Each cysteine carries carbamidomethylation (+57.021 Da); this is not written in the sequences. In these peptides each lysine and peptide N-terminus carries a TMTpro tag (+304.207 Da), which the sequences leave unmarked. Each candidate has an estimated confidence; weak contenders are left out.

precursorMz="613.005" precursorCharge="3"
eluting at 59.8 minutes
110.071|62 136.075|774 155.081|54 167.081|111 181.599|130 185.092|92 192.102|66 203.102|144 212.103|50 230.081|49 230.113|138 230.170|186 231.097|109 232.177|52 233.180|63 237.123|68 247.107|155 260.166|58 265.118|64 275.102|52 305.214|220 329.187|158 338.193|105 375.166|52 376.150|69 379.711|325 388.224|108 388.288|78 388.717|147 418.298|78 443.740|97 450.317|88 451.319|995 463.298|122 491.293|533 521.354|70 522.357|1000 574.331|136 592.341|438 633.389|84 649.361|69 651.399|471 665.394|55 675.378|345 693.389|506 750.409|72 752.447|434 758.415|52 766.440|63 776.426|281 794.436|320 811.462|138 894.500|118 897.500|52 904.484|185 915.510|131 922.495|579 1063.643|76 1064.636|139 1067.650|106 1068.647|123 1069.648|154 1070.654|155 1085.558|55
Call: WTTTQYTEAK, probability 0.99
Share of listed intensity explained: 72%
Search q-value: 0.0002
Source protein: Dimethylglycine dehydrogenase, mitochondrial (Dmgdh, Q9DBT9)
Residues: 428-437
Protein's organism: Mus musculus
Measured neutral mass: 1835.993 Da
Fragment matches: y1 at 451.319 | y2 at 522.357 | y3 at 651.399 | y4 at 752.447 | y5 at 915.510 | b1 at 491.293 | b2 at 592.341 | b3 at 693.389 | b4 at 794.436 | b5 at 922.495 | b6 at 1085.558 | y3-H2O at 633.389 | y5-H2O at 897.500 | b2-H2O at 574.331 | b3-H2O at 675.378 | b4-H2O at 776.426 | b5-H2O at 904.484 | a1 at 463.298 | a3 at 665.394 | a4 at 766.440 | a5 at 894.500 | int. TT-H2O at 185.092 | int. TT at 203.102 | int. TQ-H2O at 212.103 | int. TQ at 230.113 | int. TE at 231.097 | int. YT-CO at 237.123 | int. YT-H2O at 247.107 | int. YT at 265.118 | Y immonium at 136.075 | intact tag at 305.214

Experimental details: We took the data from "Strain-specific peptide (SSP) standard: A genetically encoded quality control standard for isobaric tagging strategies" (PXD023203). The sample was prepared from Mus musculus. The protein sample was treated with trypsin for digestion. Instrument: Orbitrap Eclipse (fragmentation by HCD).